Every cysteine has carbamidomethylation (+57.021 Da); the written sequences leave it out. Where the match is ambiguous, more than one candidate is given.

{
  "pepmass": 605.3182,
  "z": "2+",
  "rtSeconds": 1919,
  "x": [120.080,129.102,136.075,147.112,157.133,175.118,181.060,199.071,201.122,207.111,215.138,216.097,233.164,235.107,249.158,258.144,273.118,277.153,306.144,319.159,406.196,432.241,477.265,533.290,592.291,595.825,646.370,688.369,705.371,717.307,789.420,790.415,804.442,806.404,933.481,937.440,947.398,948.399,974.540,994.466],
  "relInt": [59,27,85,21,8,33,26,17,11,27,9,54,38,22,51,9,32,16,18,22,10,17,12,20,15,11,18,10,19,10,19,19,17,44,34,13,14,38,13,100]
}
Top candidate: LYEVLDTQTK
Confidence: 90%
Mods: none
Chemical formula: C54H88N12O19
Calculated monoisotopic mass: 1208.6289 Da
Source protein: SNF-related serine/threonine-protein kinase (CELE_ZK524.4, G5EFV2)
Residues: 89-98
Residues whose order the peaks leave open: L1-Y2, T7-T9
Peak identities:
129.102	y1-H2O
136.075	Imm-Y
147.112	y1
249.158	a2
277.153	b2
406.196	b3
477.265	y4
592.291	y5
705.371	y6
804.442	y7
933.481	y8

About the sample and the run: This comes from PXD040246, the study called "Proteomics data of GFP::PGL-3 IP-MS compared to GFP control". The sample under study is from Caenorhabditis elegans. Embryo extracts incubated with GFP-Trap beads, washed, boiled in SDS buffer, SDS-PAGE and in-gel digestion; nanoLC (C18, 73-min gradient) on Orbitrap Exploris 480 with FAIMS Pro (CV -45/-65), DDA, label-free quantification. The sample: material: embryos; treatment: heat stress (26 °C); extract: GFP-Trap immunoprecipitation. Cleavage enzyme: trypsin. Acquisition details: instrument Orbitrap Exploris 480, fragmentation HCD.